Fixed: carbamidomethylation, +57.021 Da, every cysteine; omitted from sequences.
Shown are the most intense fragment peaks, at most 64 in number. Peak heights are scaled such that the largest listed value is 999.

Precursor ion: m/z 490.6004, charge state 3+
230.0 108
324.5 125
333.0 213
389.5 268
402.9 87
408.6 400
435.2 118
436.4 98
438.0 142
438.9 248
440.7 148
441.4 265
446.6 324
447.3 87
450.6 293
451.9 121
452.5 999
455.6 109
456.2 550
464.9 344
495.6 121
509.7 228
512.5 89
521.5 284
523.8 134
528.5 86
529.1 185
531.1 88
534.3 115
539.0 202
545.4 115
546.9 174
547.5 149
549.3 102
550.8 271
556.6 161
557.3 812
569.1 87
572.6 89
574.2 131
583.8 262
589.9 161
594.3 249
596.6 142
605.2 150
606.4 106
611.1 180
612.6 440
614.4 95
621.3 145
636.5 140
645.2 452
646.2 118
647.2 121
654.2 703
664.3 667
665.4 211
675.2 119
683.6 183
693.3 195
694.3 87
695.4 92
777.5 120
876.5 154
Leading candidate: DNQHVVLPRTKY
Confidence: 99%
Could also be: -
Mods: none
Mass error: +0.5 ppm
Intensity explained: 33%
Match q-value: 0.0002
Source protein: Hexokinase-1 (hxk1, Q09756)
Location: 274-285
Organism: Schizosaccharomyces pombe
Residues whose order the peaks leave open: D1-N2, H4-V5, P8-K11
Peak identities: b8(2+) or y11(3+) at 452.5, y9(2+) at 557.3, y5 at 664.3, b11(2+) at 645.2, y6(2+) at 389.5, b5 at 594.3, y7(2+) at 438.9, y5 iso1 at 665.4, b6 at 693.3, y7 at 876.5, y6 at 777.5, b2 at 230.0, b6 iso1 at 694.3

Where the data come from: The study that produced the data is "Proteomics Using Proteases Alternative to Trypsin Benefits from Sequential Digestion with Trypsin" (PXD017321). Sample source (organism): Schizosaccharomyces pombe OY26. Conditions of this sample: strain: oy26; material: whole cell lysate; extract: in-gel digest with AspN. Protein cleavage by Asp-N. Instrument used: LTQ Orbitrap Elite. Fragmentation used: CID. Fragment tolerance: 0.5 m/z.